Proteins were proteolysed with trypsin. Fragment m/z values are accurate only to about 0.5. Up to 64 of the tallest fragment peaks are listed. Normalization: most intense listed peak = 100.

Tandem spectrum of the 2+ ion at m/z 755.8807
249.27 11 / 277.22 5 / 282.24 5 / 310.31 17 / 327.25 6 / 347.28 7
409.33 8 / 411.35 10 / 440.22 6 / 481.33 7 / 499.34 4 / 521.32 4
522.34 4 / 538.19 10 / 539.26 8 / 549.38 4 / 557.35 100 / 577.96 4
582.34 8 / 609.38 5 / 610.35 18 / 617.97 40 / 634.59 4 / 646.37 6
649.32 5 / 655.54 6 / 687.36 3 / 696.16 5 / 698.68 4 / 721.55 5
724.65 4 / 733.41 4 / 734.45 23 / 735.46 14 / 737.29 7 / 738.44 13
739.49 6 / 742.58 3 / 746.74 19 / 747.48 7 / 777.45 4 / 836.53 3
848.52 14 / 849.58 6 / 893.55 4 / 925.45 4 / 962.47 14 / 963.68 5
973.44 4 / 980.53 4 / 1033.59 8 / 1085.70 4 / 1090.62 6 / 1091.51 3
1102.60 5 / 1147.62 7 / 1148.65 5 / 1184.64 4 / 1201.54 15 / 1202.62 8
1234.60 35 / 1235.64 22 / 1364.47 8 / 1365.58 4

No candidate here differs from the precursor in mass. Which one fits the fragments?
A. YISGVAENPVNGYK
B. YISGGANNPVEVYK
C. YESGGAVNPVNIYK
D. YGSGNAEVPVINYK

B, namely YISGGANNPVEVYK. b and y ions matched to peaks: 9 for A, 19 for B, 6 for C and 5 for D.

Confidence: very strong, 99%
Peak identities: 310.31 y(2), 409.33 y(3), 538.19 y(4), 734.45 y(6), 848.52 y(7), 962.47 y(8), 1033.59 y(9), 1090.62 y(10), 1147.62 y(11), 1234.60 y(12), 617.97 y(12)++, 277.22 b(2), 549.38 b(6), 777.45 b(8), 973.44 b(10), 1102.60 b(11), 1201.54 b(12), 646.37 b(7)-NH3, 1184.64 b(12)-NH3, 249.27 a(2), 746.74 prec-H2O++, 735.46 y(6) isotope, 849.58 y(7) isotope, 1091.51 y(10) isotope, 1148.65 y(11) isotope, 1202.62 b(12) isotope, 1235.64 y(12) isotope